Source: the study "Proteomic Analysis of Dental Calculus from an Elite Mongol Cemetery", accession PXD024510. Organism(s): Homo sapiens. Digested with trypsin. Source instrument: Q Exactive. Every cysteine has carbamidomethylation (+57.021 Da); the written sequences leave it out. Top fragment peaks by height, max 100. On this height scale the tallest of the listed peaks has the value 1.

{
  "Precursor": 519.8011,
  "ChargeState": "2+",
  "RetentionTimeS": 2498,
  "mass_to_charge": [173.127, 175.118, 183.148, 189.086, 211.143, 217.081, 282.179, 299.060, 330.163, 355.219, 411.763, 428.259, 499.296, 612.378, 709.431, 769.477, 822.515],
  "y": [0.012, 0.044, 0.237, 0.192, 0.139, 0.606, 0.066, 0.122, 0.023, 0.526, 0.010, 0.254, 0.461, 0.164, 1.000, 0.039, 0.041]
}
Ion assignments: y1 = 175.118 | int IP-CO = 183.148 | a2 = 189.086 | int IP = 211.143 | b2 = 217.081 | b3 = 330.163 | y6++ = 355.219 | y7++ = 411.763 | y4 = 499.296 | y5 = 612.378 | y6 = 709.431 | y7 = 822.515
Potential peptides:
#1 SEIPLPINR, probability 0.45
#2 SEILPPINR, probability 0.30
Two adjacent residues could be the other way round.